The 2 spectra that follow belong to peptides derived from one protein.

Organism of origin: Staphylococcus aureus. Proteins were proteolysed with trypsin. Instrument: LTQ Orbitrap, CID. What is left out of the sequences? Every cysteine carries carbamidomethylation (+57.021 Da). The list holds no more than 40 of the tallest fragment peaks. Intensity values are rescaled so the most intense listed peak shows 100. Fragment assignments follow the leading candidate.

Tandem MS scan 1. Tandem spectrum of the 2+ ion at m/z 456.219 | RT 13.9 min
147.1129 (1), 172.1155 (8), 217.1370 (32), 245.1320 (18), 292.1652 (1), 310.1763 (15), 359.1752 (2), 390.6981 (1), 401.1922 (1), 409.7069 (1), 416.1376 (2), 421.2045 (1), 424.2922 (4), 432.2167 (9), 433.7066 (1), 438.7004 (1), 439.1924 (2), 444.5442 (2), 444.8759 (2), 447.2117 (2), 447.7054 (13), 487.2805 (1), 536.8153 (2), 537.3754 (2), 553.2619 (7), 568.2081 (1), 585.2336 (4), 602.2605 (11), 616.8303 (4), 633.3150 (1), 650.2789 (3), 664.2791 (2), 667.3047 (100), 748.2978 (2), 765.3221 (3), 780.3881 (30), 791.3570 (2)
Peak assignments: 147.1129 [y1 +K]; 310.1763 [y2 +Y]; 553.2619 [y4 +NE]; 667.3047 [y5 +N]; 780.3881 [y6 +L]; 390.6981 [y6 2+]; 245.1320 [b2 +ML]; 359.1752 [b3 +N]; 602.2605 [b5 +NE]; 765.3221 [b6 +Y]; 292.1652 [y2-H2O]; 421.2045 [y3-H2O]; 650.2789 [y5-NH3]; 585.2336 [b5-NH3]; 748.2978 [b6-NH3]; 217.1370 [a2]; 447.2117 [p-H2O 2+]; 447.7054 [p-NH3 2+]
Hits:
1. MLNNEYK - very strong, 99%

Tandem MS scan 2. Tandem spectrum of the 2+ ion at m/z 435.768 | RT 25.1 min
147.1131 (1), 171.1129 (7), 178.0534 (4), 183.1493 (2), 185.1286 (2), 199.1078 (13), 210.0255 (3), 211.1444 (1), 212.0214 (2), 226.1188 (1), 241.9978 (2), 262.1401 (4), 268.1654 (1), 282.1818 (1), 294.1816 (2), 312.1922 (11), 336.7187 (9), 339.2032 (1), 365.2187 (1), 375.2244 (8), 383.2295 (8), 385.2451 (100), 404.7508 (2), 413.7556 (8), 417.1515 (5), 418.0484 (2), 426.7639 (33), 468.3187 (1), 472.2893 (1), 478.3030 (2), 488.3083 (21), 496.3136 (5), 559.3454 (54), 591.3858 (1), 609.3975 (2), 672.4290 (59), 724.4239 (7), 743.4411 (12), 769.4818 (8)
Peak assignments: 147.1131 [y1 +K]; 262.1401 [y2 +D]; 375.2244 [y3 +I]; 488.3083 [y4 +I]; 559.3454 [y5 +A]; 672.4290 [y6 +I]; 336.7187 [y6 2+]; 769.4818 [y7 +P]; 385.2451 [y7 2+]; 199.1078 [b2 +TP]; 312.1922 [b3 +I]; 383.2295 [b4 +A]; 496.3136 [b5 +I]; 609.3975 [b6 +I]; 724.4239 [b7 +D]; 294.1816 [b3-H2O]; 365.2187 [b4-H2O]; 478.3030 [b5-H2O]; 591.3858 [b6-H2O]; 171.1129 [a2]; 468.3187 [a5]; 426.7639 [p-H2O 2+]; 183.1493 [internal PI-CO]; 185.1286 [internal IA]; 211.1444 [internal PI]; 282.1818 [internal PIA]
Hits:
1. TPIAIIDK - very strong, 99%

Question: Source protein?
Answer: Ribose-phosphate pyrophosphokinase (prs, P65236).

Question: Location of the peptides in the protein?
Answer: MLNNEYK (1-7), TPIAIIDK (195-202).

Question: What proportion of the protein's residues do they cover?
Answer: The peptides include 15 of the 321 residues of the protein (5%).